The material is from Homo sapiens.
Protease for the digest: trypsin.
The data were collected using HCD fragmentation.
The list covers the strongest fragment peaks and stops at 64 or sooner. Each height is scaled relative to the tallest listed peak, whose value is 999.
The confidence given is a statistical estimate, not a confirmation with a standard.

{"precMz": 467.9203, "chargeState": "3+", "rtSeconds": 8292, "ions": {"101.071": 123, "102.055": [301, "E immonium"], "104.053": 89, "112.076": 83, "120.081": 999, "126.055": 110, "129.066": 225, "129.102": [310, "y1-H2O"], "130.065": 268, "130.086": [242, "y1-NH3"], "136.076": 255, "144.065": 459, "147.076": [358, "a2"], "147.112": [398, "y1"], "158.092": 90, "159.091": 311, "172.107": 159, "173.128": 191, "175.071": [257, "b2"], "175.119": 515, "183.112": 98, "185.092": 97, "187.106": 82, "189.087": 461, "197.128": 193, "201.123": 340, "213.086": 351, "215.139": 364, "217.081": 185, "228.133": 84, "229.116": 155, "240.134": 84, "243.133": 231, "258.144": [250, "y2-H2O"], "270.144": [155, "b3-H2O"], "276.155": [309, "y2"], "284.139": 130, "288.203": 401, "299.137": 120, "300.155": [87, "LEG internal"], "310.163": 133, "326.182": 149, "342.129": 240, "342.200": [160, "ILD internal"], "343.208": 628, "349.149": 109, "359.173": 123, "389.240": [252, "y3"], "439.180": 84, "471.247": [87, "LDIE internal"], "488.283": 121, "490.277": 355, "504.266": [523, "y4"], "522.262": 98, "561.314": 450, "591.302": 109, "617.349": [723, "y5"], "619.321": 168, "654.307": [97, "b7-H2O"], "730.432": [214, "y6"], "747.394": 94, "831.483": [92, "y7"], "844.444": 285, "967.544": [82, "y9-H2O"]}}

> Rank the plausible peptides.
SSLEGPTILDIEK
Est. probability: 0.99
Alternatives: none
Likely also present: DTPDEPWAFPAR/3 at m/z 467.89, with y1 175.119, b2 217.081, y3 343.208, y4 490.277, y5 561.314, y6 747.394, y7 844.444